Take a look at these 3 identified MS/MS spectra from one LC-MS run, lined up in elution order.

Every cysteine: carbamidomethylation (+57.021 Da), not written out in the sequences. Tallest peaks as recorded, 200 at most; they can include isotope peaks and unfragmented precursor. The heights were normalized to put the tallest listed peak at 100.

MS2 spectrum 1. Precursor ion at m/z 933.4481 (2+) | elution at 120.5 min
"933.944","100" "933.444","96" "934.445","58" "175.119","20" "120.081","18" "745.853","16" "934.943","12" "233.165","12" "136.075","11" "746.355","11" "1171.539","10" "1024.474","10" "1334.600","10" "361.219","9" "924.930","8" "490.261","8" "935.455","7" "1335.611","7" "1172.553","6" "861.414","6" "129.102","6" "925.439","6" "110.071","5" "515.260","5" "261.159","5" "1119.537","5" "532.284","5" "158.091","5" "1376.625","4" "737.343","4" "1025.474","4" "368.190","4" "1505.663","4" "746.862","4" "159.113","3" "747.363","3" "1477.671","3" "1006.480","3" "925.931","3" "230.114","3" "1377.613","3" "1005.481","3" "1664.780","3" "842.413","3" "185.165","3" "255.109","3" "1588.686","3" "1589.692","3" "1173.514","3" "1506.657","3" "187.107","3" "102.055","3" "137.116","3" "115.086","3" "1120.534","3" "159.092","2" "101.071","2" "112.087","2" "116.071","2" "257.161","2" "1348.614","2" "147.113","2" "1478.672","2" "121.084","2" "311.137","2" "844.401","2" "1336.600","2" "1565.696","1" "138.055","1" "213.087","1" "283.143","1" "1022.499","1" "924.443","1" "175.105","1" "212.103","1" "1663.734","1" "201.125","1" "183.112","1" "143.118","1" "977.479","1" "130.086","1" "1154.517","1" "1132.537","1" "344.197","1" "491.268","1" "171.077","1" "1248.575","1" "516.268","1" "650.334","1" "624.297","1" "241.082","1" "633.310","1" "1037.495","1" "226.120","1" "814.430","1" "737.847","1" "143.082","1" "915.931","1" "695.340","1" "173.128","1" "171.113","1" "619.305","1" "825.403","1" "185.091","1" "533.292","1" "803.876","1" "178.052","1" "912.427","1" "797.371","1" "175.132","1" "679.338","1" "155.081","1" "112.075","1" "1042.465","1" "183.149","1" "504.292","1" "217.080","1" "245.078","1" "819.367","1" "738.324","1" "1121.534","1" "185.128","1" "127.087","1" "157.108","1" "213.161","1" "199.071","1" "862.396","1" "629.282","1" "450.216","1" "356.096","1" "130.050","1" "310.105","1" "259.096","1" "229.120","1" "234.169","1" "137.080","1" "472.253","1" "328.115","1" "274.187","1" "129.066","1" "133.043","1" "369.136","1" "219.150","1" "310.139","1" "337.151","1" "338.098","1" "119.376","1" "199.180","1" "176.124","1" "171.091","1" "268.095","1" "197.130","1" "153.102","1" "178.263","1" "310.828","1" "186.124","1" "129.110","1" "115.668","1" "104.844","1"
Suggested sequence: FLDRYFYNQEESVR
Assignment confidence: firm
Assigned peaks:
mz,ion
101.071,Imm-Q
102.055,Imm-E
112.087,Imm-R-NH3
120.081,Imm-F
121.084,Imm-F isotope
136.075,Imm-Y
137.080,Imm-Y isotope
157.108,y1-H2O
158.091,y1-NH3
159.113,internal-SV-CO
175.119,y1
176.124,y1 isotope
187.107,internal-SV
199.071,internal-ES-H2O
201.125,internal-LD-CO
217.080,internal-ES
229.120,internal-LD
233.165,a2
234.169,a2 isotope
257.161,y2-NH3
261.159,b2
274.187,y2
283.143,internal-YF-CO
311.137,internal-YF
344.197,y3-NH3
361.219,y3
472.253,y4-H2O
490.261,y4
491.268,y4 isotope
504.292,a4
515.260,b4-NH3
516.268,b4-NH3 isotope
532.284,b4
533.292,b4 isotope
619.305,y5
624.297,b9++
737.343,y11-NH3++
737.847,y11-NH3++ isotope
745.853,y11++
746.355,y11++ isotope
746.862,y11++ 2nd isotope
747.363,y11++ 3rd isotope
825.403,b6-NH3
842.413,b6
861.414,y7
924.443,parent-H2O++
924.930,parent-NH3++
925.439,parent-NH3++ isotope
933.444,parent++
933.944,parent++ isotope
934.445,parent++ 2nd isotope
934.943,parent++ 3rd isotope
1005.481,b7
1006.480,b7 isotope
1024.474,y8
1025.474,y8 isotope
1119.537,b8
1120.534,b8 isotope
1121.534,b8 2nd isotope
1154.517,y9-NH3
1171.539,y9
1334.600,y10
1335.611,y10 isotope
1376.625,b10
1477.671,a11
1478.672,a11 isotope
1505.663,b11
1506.657,b11 isotope
1588.686,y12-NH3
1589.692,y12-NH3 isotope

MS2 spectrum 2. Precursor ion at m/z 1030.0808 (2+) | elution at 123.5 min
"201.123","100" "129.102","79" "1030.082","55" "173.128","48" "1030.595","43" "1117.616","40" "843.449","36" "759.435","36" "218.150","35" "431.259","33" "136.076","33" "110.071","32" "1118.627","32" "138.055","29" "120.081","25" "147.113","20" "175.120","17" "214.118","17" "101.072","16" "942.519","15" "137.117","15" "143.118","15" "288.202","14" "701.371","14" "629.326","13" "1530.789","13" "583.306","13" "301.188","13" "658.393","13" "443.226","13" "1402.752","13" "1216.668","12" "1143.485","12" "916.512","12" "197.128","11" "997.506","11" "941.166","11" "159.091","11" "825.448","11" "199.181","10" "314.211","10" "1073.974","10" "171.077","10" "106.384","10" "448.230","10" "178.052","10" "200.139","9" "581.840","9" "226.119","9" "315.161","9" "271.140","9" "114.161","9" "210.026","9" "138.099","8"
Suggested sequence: TVLSGAKDAVTTGVTGAVNVAK
Assignment confidence: good
Assigned peaks:
mz,ion
129.102,y1-H2O
147.113,y1
173.128,a2
200.139,y2-H2O
201.123,b2
214.118,internal-VN
218.150,y2
314.211,b3
431.259,y4
658.393,y7
701.371,b15++
759.435,y8
825.448,b9-H2O
843.449,b9
942.519,b10
1117.616,y12
1118.627,y12 isotope
1216.668,y13
1402.752,y15

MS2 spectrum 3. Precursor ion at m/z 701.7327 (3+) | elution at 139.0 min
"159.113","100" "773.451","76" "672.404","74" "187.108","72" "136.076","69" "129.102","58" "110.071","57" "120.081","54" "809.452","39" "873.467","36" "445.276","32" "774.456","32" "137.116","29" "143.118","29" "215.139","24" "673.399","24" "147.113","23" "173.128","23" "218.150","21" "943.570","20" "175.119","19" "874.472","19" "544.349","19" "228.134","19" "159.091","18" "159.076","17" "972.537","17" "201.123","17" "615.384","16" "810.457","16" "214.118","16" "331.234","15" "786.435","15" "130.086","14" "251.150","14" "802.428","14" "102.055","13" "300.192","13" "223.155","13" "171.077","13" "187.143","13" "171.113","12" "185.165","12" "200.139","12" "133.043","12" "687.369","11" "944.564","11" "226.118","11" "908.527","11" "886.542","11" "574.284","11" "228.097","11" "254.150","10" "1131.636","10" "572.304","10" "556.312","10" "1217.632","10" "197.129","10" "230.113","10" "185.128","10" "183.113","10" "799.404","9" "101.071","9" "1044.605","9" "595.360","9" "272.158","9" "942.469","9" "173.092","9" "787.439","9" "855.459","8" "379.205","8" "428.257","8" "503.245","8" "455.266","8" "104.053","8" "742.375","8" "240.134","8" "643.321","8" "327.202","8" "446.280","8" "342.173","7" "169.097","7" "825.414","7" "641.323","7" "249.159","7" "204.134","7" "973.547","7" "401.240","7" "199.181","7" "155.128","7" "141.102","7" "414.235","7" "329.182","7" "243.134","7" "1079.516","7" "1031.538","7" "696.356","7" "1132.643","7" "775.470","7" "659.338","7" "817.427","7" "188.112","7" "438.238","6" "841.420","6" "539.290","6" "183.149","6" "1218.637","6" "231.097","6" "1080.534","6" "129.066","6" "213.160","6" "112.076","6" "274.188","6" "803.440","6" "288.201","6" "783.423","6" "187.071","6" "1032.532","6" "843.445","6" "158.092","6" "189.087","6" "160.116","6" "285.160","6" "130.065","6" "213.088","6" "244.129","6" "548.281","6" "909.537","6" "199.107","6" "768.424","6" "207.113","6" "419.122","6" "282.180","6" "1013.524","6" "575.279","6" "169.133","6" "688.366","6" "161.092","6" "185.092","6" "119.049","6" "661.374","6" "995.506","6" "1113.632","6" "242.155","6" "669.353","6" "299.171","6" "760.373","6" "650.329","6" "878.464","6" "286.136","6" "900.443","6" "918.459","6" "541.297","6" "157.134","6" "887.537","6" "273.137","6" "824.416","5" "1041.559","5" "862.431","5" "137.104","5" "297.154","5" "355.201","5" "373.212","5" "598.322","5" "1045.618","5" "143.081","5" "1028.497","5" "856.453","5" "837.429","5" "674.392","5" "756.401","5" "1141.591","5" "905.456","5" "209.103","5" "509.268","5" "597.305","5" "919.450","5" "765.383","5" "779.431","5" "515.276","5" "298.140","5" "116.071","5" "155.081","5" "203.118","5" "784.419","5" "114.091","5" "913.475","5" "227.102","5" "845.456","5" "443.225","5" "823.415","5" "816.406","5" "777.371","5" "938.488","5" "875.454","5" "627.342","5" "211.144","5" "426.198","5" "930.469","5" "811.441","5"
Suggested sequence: SVLTGTKDAVSTGLTGAVNLAK
Assignment confidence: firm
Assigned peaks:
mz,ion
129.102,y1-H2O
130.086,y1-NH3
147.113,y1
159.113,a2
160.116,a2 isotope
169.097,b2-H2O
187.108,b2
188.112,b2 isotope
200.139,y2-H2O
201.123,y2-NH3
218.150,y2
228.134,internal-GAV
230.113,internal-TGA
254.150,internal-LTG-H2O
272.158,internal-LTG
282.180,b3-H2O
299.171,internal-NLA
300.192,b3
327.202,internal-VNL
329.182,internal-GLTG
331.234,y3
401.240,b4
414.235,internal-KDAV
445.276,y4
446.280,y4 isotope
541.297,b6-H2O
544.349,y5
572.304,b12-NH3++
615.384,y6
672.404,y7
773.451,y8
774.456,y8 isotope
802.428,b8
855.459,b9-H2O
873.467,b9
874.472,b9 isotope
878.464,b19-NH3++
886.542,y9
972.537,b10
973.547,b10 isotope
1041.559,b11-H2O
1044.605,y11
1113.632,y12-H2O
1131.636,y12
1132.643,y12 isotope
1217.632,b13
1218.637,b13 isotope

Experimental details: Material from Homo sapiens was analysed. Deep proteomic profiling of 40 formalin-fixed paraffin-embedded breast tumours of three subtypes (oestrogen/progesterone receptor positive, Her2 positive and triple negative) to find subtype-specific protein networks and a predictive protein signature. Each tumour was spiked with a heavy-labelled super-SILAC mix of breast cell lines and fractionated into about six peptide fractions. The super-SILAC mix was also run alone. The sample: material: breast tumour tissue (FFPE) spiked with super-SILAC mix. The enzyme used for digestion was trypsin. The peptide ions were fragmented by HCD.